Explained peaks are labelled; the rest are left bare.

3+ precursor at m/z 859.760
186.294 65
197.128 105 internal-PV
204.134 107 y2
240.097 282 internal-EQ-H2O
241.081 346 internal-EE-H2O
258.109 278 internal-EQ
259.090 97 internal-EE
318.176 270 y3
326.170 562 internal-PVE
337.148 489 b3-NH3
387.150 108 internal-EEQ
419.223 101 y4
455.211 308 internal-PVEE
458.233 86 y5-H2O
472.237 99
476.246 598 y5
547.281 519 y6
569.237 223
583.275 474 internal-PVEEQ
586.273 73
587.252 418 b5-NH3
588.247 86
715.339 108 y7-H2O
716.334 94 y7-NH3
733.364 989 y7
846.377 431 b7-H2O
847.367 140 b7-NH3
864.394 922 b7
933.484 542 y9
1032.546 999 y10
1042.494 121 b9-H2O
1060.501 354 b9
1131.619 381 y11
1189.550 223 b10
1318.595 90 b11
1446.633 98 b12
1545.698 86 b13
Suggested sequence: QPQYSPYPVEEQVVSIWAGTNGK
Confidence: 99%
Competing matches: none
Theoretical neutral mass: 2576.2547 Da
Explained intensity: 95%
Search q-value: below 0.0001
Neutral mass: 2576.258 Da

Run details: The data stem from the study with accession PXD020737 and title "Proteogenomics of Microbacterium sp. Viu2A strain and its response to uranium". Biological source: Microbacterium sp. Sample details: strain: Viu2A. Digested with trypsin. Source instrument: Q Exactive HF.